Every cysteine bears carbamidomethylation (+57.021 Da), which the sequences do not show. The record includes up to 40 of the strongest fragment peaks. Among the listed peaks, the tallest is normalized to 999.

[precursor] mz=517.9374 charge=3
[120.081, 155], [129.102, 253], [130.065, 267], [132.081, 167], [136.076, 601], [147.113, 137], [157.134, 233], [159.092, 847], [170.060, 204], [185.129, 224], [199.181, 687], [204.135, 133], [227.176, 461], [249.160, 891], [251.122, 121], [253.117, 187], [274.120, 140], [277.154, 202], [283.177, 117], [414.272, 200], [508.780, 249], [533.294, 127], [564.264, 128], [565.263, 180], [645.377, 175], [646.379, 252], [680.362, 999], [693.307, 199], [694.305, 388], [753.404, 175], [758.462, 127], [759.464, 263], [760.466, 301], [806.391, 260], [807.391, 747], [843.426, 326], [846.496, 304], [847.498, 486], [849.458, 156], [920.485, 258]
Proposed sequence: LCSFVDKLTAQNR (prob. 60%)
Precursor neutral mass: 1550.790 Da
Peaks accounted for:
120.081  imm(F)
274.120  b2

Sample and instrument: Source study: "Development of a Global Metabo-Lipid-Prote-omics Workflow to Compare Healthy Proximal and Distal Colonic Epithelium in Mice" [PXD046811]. Sample from Mus musculus. The sample: genotype: wild type; health: healthy. Digestion enzyme: trypsin. Instrument: Q Exactive HF-X, HCD.